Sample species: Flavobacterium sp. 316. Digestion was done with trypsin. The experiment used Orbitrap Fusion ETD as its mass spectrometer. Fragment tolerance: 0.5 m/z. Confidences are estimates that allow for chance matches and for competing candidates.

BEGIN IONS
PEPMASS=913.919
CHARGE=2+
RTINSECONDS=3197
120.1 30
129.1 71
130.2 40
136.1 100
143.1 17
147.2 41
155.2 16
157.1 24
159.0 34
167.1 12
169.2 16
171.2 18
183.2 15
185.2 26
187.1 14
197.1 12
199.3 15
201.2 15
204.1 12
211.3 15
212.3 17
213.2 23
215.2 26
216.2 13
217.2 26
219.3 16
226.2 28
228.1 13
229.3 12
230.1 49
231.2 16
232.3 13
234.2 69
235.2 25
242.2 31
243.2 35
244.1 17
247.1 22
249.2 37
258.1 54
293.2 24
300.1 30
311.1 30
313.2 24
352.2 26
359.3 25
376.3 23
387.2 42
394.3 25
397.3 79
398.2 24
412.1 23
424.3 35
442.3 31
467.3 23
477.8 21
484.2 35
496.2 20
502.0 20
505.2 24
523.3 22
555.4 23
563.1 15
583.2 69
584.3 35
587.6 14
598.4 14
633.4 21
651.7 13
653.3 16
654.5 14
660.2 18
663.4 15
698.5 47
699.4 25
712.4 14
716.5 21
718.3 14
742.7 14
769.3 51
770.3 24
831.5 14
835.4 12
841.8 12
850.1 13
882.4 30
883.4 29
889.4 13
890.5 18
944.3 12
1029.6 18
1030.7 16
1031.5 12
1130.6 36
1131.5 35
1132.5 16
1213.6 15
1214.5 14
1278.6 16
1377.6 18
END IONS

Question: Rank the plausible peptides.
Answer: SGIEYM(+15.99)TFLADWYSK - 99%

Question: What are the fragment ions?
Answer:
| m/z | ion |
|---|---|
| 147.2 | y1 |
| 234.2 | y2 |
| 397.3 | y3 |
| 583.2 | y4 |
| 698.5 | y5 |
| 769.3 | y6 |
| 882.4 | y7 |
| 1029.6 | y8 |
| 1130.6 | y9 |
| 258.1 | b3 |
| 387.2 | b4 |
| 129.1 | y1-H2O |
| 217.2 | y2-NH3 |
| 230.1 | a3 |
| 359.3 | a4 |
| 120.1 | F immonium |
| 136.1 | Y immonium |
| 159.0 | W immonium |
| 398.2 | y3 13C |
| 584.3 | y4 13C |
| 699.4 | y5 13C |
| 770.3 | y6 13C |

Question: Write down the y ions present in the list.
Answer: y1, y2, y3, y4, y5, y6, y7, y8 and y9.

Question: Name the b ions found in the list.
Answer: b3 and b4.

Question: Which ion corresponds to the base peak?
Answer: m/z 136.1 represents Y immonium, namely the immonium ion of tyrosine.

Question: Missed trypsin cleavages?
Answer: Zero missed sites.